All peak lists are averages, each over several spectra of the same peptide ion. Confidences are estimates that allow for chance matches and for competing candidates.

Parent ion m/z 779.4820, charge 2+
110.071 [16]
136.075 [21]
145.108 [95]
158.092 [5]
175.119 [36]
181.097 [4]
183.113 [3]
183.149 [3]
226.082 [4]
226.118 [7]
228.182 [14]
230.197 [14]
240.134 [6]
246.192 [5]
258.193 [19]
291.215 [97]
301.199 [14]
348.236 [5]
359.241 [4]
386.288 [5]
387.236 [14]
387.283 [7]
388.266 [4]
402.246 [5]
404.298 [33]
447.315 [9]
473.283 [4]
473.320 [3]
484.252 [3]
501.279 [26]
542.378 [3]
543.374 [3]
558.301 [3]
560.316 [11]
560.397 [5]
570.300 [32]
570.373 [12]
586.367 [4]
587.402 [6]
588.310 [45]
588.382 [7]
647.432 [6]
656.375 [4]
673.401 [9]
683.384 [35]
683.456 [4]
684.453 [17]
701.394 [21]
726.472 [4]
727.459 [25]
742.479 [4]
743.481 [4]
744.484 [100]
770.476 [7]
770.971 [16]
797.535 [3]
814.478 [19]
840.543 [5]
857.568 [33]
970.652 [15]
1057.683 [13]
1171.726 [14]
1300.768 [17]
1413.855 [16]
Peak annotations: y1 175.12; y2 447.32; y3 560.40; y4 647.43; y5 744.48; y6 857.57; y7 970.65; y8 1057.68; y9 1171.73; y9(2+) 586.37; y10 1300.77; b1 258.19; b2 387.24; b3 501.28; b4 588.31; b5 701.39; b6 814.48; y1-NH3 158.09; y3-NH3 543.37; y5-H2O 726.47; y5-NH3 727.46; y6-NH3 840.54; b3-NH3 484.25; b4-H2O 570.30; b5-H2O 683.38; a1 230.20; a2 359.24; a3 473.28; a4 560.32; a5 673.40; p-H2O(2+) 770.48; p-NH3(2+) 770.97; int(LK[iTRAQ4plex]) 386.29; int(SLK[iTRAQ4plex]) 473.32; int(PSLK[iTRAQ4plex]) 570.37; tag ion 145.11
Top candidate: [iTRAQ4plex]-IENSLLPSLK[iTRAQ4plex]R, 99%
Theoretical neutral mass: 1556.9494 Da
Share of listed intensity explained: 69%
Bonds covered: 10 of 10
Order taken from the database: none

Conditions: The sample material stems from Plasmodium falciparum. The spectra were recorded with HCD fragmentation.